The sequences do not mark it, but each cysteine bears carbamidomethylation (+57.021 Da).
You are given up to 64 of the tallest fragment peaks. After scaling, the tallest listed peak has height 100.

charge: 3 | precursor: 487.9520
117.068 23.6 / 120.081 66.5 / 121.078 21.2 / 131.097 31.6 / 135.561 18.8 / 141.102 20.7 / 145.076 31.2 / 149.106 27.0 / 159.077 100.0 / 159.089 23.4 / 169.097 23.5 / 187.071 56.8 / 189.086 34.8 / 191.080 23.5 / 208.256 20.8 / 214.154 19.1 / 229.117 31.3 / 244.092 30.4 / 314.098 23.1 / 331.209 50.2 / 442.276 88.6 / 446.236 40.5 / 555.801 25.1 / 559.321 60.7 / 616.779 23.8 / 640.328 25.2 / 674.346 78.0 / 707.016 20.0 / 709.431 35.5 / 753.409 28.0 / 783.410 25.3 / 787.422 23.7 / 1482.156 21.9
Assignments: y(4) at 442.276, y(7) +PAV at 709.431, b(6) at 640.328, b(7) +L at 753.409, b(11)²⁺ at 559.321, b(3)-H2O²⁺ at 141.102
Proposed peptide: LGKPDELPAVPVAR - 90%
Chemical formula: C66H112N18O19; Theoretical neutral mass: 1460.8351 Da; Share of listed intensity explained: 22%; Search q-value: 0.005; Protein match: Uncharacterized protein (LOC112283621, A0A2K1KHB9); Position in protein: 188-201; Protein's organism: Physcomitrium patens; Measured neutral mass: 1460.834 Da

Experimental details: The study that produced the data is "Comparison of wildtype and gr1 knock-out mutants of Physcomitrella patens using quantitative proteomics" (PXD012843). Biological source: Physcomitrium patens. Recorded for this sample: material: protonema; treatment: high light; time: 1 h; mixed genotypes: wild type background (plastid roGFP2 sensor line) and gr1 knockout. The digesting enzyme was trypsin. Spectra were recorded on Q Exactive using HCD fragmentation.